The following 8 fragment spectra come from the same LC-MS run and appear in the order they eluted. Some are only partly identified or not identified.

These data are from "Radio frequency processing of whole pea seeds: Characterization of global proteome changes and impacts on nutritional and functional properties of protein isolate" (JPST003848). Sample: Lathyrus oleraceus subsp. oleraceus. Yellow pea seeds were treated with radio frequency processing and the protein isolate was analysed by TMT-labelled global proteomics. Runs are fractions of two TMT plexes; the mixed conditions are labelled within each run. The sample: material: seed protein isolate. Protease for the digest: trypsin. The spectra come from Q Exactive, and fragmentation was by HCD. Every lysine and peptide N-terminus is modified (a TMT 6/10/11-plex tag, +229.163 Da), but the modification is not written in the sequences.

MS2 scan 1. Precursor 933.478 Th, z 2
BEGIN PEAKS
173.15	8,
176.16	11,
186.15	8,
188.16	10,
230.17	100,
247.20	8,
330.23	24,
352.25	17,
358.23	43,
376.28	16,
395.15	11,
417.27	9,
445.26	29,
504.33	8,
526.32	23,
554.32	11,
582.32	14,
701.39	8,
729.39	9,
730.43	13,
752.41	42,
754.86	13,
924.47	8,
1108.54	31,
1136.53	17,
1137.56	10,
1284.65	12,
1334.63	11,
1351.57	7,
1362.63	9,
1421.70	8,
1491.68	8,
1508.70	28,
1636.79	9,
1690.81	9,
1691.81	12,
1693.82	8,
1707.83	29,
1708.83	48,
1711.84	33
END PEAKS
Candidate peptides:
1. QSHFANAEPEQK with a sodium ion in place of a proton (+21.982 Da); the site is not settled - high
Labelled peaks:
tag ion	230.17
a1	330.23
b1	358.23
y1	376.28
a2	417.27
b2	445.26
y2	504.33
a3	554.32
b3	582.32
a4	701.39
b4	729.39
y4	730.43
y11²⁺	754.86
p-H2O²⁺	924.47
a8	1108.54
b8	1136.53
y8	1137.56
y9	1284.65
a10	1334.63
b10	1362.63
y10	1421.70
y11-NH3	1491.68

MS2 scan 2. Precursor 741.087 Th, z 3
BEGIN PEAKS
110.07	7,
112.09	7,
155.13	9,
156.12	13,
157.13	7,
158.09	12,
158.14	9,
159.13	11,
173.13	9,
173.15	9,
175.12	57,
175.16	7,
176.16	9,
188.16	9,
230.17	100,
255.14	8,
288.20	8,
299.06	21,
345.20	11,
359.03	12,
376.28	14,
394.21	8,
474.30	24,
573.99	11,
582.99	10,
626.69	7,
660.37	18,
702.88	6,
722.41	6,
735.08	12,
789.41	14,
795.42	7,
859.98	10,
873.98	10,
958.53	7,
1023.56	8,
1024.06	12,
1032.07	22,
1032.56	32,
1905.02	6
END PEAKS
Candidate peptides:
1. DKNEKEEGEVSIR at M+1 - very high
Modified residues: only the fixed ones; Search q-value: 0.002
Labelled peaks:
imm R-NH3	112.09
y1-NH3	158.09
y1	175.12
tag ion	230.17
y2	288.20
b1	345.20
y4	474.30
y6	660.37
y10²⁺	702.88
p-NH3³⁺	735.08
y7	789.41
b9²⁺	873.98

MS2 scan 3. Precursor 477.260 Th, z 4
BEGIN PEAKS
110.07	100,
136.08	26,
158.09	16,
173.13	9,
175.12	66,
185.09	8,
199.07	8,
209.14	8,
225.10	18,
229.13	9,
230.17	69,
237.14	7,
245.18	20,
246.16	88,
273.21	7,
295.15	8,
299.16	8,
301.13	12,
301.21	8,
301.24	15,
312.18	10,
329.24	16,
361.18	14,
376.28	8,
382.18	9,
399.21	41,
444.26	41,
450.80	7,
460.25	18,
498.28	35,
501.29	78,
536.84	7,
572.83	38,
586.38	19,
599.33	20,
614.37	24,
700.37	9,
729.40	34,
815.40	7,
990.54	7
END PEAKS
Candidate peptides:
1. ALKEEDYHVDAR at M+2 - high
Modified residues: only the fixed ones; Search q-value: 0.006
Labelled peaks:
imm H	110.07
imm Y	136.08
y1-NH3	158.09
y1	175.12
internal HV-CO	209.14
y2-NH3	229.13
tag ion	230.17
internal HV	237.14
y2	246.16
a1	273.21
y5²⁺	299.16
internal YH	301.13
b1	301.21
y3	361.18
b4²⁺	450.80
y4	460.25
b6²⁺	572.83

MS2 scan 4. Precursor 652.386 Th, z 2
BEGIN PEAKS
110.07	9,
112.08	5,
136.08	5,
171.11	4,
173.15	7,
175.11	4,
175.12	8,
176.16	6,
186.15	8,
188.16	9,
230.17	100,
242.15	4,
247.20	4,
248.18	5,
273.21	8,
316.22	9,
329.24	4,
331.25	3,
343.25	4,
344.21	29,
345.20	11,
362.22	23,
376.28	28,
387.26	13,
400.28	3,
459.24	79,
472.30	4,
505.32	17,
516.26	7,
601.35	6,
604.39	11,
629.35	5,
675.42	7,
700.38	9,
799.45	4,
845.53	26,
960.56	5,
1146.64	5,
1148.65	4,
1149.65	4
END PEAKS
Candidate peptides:
1. NN[+0.9840]GLAVEK - very high
Modified residues: deamidation on N2; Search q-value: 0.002
Labelled peaks:
internal GL	171.11
tag ion	230.17
internal GLA	242.15
a1	316.22
b1	344.21
y1	376.28
b2	459.24
y2	505.32
b3	516.26
a4	601.35
y3	604.39
b4	629.35
y4	675.42
b5	700.38
b6	799.45
y6	845.53
y7	960.56

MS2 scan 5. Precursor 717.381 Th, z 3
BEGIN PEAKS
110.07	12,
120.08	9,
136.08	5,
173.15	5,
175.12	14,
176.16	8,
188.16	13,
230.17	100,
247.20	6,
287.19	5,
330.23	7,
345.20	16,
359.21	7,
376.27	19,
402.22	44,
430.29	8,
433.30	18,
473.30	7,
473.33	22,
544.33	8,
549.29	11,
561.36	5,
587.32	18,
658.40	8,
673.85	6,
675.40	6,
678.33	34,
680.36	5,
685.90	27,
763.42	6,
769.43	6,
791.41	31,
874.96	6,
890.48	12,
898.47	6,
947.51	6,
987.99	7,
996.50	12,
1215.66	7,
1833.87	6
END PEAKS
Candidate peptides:
1. GDFELVGQRN[+0.9840]ENQGK - moderate
2. GDFELVGQ[+0.9840]RNENQGK - very low
Labelled peaks under the best match:
imm F	120.08
tag ion	230.17
b1	287.19
y1	376.27
b2	402.22
y2	433.30
y3-NH3	544.33
b3	549.29
y3	561.36
b10²⁺	673.85
y4	675.40
b4	678.33
y10²⁺	680.36
a5	763.42
b5	791.41
y13²⁺	874.96
b6	890.48
b7	947.51

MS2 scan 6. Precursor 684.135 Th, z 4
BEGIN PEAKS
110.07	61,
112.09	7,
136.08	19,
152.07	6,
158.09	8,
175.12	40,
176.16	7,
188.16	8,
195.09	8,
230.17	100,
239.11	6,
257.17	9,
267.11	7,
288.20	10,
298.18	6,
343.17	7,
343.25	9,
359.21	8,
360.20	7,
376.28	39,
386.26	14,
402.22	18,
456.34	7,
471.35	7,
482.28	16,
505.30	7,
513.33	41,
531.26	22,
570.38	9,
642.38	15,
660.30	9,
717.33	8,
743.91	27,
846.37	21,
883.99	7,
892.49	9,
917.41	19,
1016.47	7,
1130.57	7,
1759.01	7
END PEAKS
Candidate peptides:
1. EGDEGEAVIKPLSVAHEHK at M+1 - very high
Modified residues: only the fixed ones; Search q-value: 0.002
Labelled peaks:
imm H	110.07
tag ion	230.17
internal HE-CO	239.11
y2²⁺	257.17
internal HE	267.11
internal PLS	298.18
b1	359.21
y1	376.28
internal IK	471.35
y2	513.33
b3	531.26
y3	642.38
b4	660.30
b5	717.33
b10²⁺	743.91
b6	846.37
b13-NH3²⁺	883.99
b13²⁺	892.49
b7	917.41
b8	1016.47

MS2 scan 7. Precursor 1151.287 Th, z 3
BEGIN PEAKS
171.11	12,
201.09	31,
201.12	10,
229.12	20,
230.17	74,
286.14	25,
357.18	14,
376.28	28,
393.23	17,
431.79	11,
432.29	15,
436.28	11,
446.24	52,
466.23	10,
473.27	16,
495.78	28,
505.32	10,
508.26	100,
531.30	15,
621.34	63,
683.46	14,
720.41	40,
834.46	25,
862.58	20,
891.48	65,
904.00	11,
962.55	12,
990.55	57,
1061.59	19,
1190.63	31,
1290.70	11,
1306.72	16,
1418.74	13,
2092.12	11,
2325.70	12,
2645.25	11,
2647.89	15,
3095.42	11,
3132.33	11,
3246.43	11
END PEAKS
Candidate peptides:
1. YDIVNGVAEVEGVAVETAVAEEDKEK at M+1 - very high
Modified residues: only the fixed ones; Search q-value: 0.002
Labelled peaks:
internal VA	171.11
internal AE	201.09
internal DI-CO	201.12
internal DI	229.12
tag ion	230.17
internal VEG	286.14
internal GVAE	357.18
y1	376.28
b1	393.23
y3²⁺	431.79
y3²⁺ isotope	432.29
y2	505.32
b2	508.26
b3	621.34
b4	720.41
b5	834.46
y3	862.58
b6	891.48
a7	962.55
b7	990.55
b8	1061.59
b9	1190.63
y7	1306.72
b11	1418.74

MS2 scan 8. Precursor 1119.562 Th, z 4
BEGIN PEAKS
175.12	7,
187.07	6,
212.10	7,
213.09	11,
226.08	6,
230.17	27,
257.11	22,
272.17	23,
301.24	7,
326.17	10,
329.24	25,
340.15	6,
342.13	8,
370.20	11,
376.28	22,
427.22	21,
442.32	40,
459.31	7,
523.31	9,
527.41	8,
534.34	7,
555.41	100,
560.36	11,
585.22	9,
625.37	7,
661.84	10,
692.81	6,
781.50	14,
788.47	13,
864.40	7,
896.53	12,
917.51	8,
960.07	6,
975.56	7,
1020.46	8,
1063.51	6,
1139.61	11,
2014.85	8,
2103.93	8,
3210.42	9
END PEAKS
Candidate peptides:
1. VLIPEDQDNSVSLADQLENPDITSEDAQNLEDLTM[+15.9949]K at M+1 - low
Labelled peaks:
internal AD	187.07
internal NP	212.10
internal PD	213.09
tag ion	230.17
a1	301.24
internal PDI	326.17
b1	329.24
internal PED	342.13
y1	376.28
internal PDIT	427.22
b2	442.32
y2-CH4SO	459.31
y2	523.31
a3	527.41
b3	555.41
y3-CH4SO	560.36
internal PEDQD	585.22
b5	781.50
y5-CH4SO	788.47
b6	896.53
y6-CH4SO	917.51
b8	1139.61